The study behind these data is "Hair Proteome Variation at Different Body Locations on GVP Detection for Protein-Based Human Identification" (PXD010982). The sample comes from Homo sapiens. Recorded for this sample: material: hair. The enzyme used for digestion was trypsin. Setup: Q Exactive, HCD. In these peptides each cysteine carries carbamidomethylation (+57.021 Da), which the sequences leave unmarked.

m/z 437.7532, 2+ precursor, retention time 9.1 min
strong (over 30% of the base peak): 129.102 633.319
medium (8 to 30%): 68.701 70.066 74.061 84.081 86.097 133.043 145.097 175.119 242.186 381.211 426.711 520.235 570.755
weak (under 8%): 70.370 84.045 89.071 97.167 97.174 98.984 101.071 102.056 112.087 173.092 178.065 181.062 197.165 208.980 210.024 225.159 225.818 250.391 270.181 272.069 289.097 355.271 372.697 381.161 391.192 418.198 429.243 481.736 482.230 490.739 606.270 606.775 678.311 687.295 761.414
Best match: IKLESER (95%)
Modifications: none
Formula: C37H67N11O13
Calculated mass: 873.4920 Da
Mass error: -0.2 ppm
Order taken from the database: S5-E6
Peak labels: 633.319 -> y5, 381.211 -> y6 2+, 86.097 -> L/I immonium, 520.235 -> y4, 175.119 -> y1, 84.081 -> K-NH3 immonium, 242.186 -> b2, 372.697 -> y6-NH3 2+, 391.192 -> y3, 84.045 -> E-H2O immonium, 761.414 -> y6, 355.271 -> b3, 225.159 -> b2-NH3, 429.243 -> prec-NH3 2+, 112.087 -> R-NH3 immonium, 102.056 -> E immonium